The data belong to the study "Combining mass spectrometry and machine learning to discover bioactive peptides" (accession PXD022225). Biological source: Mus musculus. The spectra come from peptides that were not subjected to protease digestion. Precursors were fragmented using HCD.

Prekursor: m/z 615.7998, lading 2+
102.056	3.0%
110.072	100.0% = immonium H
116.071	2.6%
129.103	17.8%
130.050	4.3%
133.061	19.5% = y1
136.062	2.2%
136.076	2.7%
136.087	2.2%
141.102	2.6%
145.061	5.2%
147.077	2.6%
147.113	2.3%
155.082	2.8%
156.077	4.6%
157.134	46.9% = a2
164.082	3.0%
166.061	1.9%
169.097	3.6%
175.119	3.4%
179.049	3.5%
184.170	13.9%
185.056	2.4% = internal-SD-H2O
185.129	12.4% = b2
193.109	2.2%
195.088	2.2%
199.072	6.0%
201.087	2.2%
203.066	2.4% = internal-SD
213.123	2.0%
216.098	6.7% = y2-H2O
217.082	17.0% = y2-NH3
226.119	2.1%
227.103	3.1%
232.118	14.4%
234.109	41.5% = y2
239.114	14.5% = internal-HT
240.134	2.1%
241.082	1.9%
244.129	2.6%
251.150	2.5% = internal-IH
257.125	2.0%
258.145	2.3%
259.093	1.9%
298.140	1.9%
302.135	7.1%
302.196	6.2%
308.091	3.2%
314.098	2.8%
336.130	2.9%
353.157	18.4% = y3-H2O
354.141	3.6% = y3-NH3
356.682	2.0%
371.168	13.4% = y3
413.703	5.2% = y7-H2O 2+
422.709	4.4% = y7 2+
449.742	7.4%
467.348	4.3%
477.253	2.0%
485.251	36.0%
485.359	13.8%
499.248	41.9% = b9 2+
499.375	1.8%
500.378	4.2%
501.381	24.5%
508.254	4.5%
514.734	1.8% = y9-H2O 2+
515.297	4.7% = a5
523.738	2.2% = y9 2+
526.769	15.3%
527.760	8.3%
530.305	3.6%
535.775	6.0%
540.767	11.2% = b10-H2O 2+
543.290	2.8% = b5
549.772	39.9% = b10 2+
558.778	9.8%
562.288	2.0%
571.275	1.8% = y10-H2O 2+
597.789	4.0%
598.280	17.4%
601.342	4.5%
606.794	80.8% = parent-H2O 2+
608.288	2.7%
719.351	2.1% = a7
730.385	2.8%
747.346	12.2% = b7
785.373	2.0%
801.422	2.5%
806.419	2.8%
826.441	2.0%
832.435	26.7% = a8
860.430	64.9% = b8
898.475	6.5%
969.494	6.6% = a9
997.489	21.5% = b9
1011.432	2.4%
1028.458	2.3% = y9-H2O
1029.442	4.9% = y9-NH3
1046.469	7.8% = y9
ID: AISDRTCIHTN (99%)
Mods: none
Formula: C49H83N17O18S
Calculated monoisotopic mass: 1229.5823 Da
Precursor error: +2.3 ppm
Cleavages seen: 7 of 10
From protein: Cathepsin B (Ctsb, P10605)
Location: 116-126
Neutral mass: 1229.585 Da
Residues the ladder does not order: A1-I2, S3-D4, T6-C7